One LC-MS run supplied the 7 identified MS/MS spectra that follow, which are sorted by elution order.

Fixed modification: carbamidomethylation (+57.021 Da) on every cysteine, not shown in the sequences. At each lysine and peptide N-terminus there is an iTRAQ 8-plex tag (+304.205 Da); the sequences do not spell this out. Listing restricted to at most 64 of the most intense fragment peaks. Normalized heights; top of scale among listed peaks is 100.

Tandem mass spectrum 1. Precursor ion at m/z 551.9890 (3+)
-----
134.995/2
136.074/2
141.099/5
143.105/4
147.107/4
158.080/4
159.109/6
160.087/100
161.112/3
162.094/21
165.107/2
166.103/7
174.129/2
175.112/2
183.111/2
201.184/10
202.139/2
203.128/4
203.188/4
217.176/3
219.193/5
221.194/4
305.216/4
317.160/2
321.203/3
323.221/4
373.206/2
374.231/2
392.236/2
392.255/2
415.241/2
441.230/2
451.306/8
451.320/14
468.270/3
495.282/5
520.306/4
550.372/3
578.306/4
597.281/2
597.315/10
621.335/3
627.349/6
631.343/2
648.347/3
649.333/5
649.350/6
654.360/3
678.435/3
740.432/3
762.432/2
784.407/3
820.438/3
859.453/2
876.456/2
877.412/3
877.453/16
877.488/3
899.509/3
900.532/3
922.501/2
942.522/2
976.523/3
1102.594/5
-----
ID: SQELDVQVK, 0.90
PTMs: only the fixed ones
Calculated mass: 1652.9559 Da
Bonds covered: 6 of 8
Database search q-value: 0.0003
Organism: Mus musculus
Fragment matches: 877.453: b5 | 451.320: y1 | 649.350: b3 | 520.306: b2 | 305.216: whole tag | 976.523: b6 | 678.435: y3 | 859.453: b5-H2O | 631.343: b3-H2O | 762.432: b4

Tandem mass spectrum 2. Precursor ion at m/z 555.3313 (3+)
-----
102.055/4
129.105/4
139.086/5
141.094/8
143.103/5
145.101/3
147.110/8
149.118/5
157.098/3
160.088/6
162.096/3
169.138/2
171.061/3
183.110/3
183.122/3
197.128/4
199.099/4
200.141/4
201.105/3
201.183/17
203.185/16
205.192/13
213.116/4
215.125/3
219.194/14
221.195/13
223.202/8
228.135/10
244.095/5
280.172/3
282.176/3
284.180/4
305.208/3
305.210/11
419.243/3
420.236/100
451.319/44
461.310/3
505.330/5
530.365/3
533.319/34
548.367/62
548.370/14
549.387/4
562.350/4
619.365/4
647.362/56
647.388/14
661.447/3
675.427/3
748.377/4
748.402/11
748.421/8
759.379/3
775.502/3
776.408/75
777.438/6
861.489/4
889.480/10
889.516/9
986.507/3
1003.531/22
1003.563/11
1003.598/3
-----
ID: DINELNLPK, 0.99
PTMs: only the fixed ones
Calculated mass: 1662.9766 Da
Bonds covered: 8 of 8
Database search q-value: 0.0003
Organism: Mus musculus
Fragment matches: 420.236: b1 | 776.408: b4 | 647.362: b3 | 451.319: y1 | 533.319: b2 | 1003.531: b6 | 548.370: y2 | 305.210: whole tag | 889.480: b5 | 228.135: internal-IN | 505.330: a2 | 619.365: a3 | 861.489: a5 | 102.055: imm. E | 986.507: b6-NH3 | 775.502: y4 | 759.379: b4-NH3 | 661.447: y3

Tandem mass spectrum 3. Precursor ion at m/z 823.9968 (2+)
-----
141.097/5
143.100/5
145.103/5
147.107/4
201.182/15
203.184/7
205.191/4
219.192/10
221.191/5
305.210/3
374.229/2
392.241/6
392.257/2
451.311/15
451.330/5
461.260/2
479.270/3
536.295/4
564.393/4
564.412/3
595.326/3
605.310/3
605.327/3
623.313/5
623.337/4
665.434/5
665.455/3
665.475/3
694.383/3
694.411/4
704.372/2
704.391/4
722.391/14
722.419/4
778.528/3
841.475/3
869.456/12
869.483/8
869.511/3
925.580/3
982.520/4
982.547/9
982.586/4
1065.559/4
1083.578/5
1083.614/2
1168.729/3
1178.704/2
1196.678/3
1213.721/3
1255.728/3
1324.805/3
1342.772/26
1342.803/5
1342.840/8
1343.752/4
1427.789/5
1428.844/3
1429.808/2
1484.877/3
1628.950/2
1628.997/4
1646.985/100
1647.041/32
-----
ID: SSGSVFITLK, 0.99
PTMs: only the fixed ones
Calculated mass: 1645.9864 Da
Bonds covered: 9 of 9
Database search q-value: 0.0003
Organism: Mus musculus
Fragment matches: 1646.985: precursor | 451.311: y1 | 722.391: b5 | 869.456: b6 | 982.547: b7 | 392.241: b1 | 623.337: b4 | 704.391: b5-H2O | 536.295: b3 | 564.393: y2 | 305.210: whole tag | 1255.728: y9 | 925.580: y5 | 665.455: y3 | 778.528: y4 | 1168.729: y8 | 479.270: b2 | 1196.678: b9 | 605.327: b4-H2O | 1083.614: b8 | 461.260: b2-H2O

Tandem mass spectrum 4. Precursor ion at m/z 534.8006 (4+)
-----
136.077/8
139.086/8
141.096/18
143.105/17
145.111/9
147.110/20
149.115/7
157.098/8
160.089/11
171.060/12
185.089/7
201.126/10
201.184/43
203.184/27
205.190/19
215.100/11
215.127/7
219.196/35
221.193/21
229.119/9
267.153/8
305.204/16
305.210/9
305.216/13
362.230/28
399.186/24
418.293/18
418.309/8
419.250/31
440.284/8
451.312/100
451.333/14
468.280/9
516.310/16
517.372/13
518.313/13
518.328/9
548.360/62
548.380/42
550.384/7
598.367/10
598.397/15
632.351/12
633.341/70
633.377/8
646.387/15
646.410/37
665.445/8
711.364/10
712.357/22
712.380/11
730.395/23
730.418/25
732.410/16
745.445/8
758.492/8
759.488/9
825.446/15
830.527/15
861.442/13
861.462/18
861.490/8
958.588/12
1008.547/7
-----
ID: GPGVDLPSVDLSM[+15.9949]PK, 0.90
PTMs: oxidation on M13
Calculated mass: 2135.1758 Da
Bonds covered: 5 of 14
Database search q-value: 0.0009
Organism: Mus musculus
Fragment matches: 451.312: y1 | 548.360: y2 | 362.230: b1 | 730.395: b5 | 516.310: b3 | 712.380: b5-H2O | 305.210: whole tag

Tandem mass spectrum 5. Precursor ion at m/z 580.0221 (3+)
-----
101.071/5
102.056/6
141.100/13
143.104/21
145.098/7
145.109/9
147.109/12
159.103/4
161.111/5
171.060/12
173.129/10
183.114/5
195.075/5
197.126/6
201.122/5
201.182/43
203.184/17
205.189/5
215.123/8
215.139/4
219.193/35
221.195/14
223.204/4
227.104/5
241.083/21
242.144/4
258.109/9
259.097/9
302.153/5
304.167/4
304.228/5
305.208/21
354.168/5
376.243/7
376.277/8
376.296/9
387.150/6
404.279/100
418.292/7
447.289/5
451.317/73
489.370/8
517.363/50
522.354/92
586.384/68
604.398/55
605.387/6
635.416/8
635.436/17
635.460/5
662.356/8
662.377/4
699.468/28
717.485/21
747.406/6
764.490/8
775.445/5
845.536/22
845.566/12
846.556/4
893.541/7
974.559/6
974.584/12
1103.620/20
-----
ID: VLSLQEEIAK, 0.99
PTMs: only the fixed ones
Calculated mass: 1737.0498 Da
Bonds covered: 9 of 9
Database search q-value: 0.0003
Organism: Mus musculus
Fragment matches: 404.279: b1 | 522.354: y2 | 451.317: y1 | 586.384: b3-H2O | 604.398: b3 | 517.363: b2 | 699.468: b4-H2O | 845.536: b5 | 717.485: b4 | 1103.620: b7 | 635.436: y3 | 974.584: b6 | 173.129: internal-LS-CO | 258.109: internal-QE | 764.490: y4 | 489.370: a2 | 893.541: y5 | 102.056: imm. E | 387.150: internal-QEE | 201.122: internal-LS | 183.114: internal-LS-H2O | 101.071: imm. Q

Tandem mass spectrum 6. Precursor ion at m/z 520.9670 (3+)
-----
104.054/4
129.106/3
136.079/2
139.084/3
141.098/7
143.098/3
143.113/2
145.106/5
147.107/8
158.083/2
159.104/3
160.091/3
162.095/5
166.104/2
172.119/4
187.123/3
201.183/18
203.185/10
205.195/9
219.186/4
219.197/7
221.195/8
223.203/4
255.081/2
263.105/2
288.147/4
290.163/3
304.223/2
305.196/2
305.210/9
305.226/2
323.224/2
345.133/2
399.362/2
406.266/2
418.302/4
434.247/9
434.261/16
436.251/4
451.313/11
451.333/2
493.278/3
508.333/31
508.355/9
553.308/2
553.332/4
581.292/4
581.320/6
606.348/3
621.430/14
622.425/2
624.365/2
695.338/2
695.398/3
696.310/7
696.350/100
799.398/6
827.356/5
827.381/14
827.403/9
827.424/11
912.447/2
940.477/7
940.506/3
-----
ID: EFDMILGK, 0.99
PTMs: only the fixed ones
Calculated mass: 1559.8843 Da
Bonds covered: 7 of 7
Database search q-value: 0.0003
Organism: Mus musculus
Fragment matches: 696.350: b3 | 508.333: y2 | 434.261: b1 | 621.430: y3 | 827.381: b4 | 451.313: y1 | 305.210: whole tag | 940.477: b5 | 799.398: a4 | 581.320: b2 | 104.054: imm. M | 553.332: a2 | 406.266: a1

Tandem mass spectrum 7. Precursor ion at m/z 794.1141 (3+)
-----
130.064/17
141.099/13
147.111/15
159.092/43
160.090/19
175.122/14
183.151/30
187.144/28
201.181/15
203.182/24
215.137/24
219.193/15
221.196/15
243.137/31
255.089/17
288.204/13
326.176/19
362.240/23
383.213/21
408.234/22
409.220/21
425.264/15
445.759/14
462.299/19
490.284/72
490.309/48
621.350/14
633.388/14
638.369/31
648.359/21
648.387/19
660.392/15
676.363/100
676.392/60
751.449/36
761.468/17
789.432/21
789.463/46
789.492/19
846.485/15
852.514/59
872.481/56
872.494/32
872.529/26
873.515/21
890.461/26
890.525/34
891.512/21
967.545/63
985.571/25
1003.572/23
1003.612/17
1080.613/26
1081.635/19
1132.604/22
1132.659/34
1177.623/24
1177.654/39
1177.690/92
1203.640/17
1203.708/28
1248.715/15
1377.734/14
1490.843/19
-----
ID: GQWLTLEAPLDTINVHLR, 0.99
PTMs: only the fixed ones
Calculated mass: 2379.3217 Da
Bonds covered: 16 of 17
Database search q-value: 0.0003
Organism: Mus musculus
Fragment matches: 676.363: b3 | 490.284: b2 | 967.545: y8 | 852.514: y7 | 789.463: b4 | 159.092: imm. W | 1177.654: y10 | 751.449: y6 | 872.494: b5-H2O | 638.369: y5 | 243.137: internal-LE | 1080.613: y9 | 985.571: b6-H2O | 1003.572: b6 | 362.240: b1 | 408.234: y3-NH3 | 1490.843: y13 | 462.299: a2 | 648.387: a3 | 761.468: a4 | 425.264: y3 | 1248.715: y11 | 1377.734: y12 | 175.122: y1 | 621.350: y5-NH3 | 288.204: y2

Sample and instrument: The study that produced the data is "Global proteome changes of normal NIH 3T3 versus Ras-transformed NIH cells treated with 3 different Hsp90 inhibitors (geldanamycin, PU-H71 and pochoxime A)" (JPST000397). The sample originates from Mus musculus. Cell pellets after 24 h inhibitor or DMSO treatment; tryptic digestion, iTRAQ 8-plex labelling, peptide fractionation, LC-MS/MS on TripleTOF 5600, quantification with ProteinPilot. Experimental condition: material: cultured fibroblast cells; time: 24 h treatment; medium: DMEM with 10% fetal bovine serum; mixed in run: normal NIH-3T3 and Ras-transformed NIH-3T3 cells treated with vehicle (DMSO), geldanamycin, PU-H71 or pochoxime A. Enzyme: trypsin. Spectra were acquired on TripleTOF 5600.